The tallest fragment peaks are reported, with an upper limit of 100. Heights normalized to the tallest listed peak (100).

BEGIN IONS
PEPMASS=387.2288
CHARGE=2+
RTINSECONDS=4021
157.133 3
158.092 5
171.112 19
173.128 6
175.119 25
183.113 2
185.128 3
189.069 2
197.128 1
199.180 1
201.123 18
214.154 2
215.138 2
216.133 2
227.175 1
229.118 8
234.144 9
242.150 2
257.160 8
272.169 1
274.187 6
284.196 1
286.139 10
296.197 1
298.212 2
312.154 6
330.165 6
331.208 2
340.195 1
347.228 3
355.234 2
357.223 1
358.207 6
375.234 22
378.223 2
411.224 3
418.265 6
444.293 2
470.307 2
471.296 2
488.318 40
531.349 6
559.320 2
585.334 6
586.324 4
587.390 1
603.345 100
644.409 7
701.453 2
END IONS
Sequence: GIDLTVR, probability 0.99
PTMs: none
Share of listed intensity explained: 82%
Backbone bonds with an ion: 5 of 6
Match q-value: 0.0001
Source protein: Sugar ABC transporter, ATP-binding protein (SPO0378, Q5LXG3)
Organism: Ruegeria pomeroyi
Observed mass: 772.443 Da
Peak assignments: 158.092 y1-NH3 | 171.112 b2 | 173.128 TV-CO internal | 175.119 y1 | 183.113 TV-H2O internal | 197.128 LT-H2O internal | 201.123 TV internal | 215.138 LT internal | 229.118 ID internal | 257.160 y2-NH3 | 274.187 y2 | 286.139 b3 | 312.154 DLT-H2O internal | 330.165 DLT internal | 357.223 y3-H2O | 358.207 y3-NH3 | 375.234 y3 | 378.223 prec-H2O(2+) | 470.307 y4-H2O | 471.296 y4-NH3 | 488.318 y4 | 585.334 y5-H2O | 586.324 y5-NH3 | 603.345 y5

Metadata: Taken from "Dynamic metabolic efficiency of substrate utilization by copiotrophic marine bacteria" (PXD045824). The study's record names Alteromonas macleodii and Ruegeria pomeroyi DSS-3. The sample: strain: DSS-3; material: cells; medium: acetate. The digesting enzyme was trypsin. Note that the instrument was Orbitrap Fusion.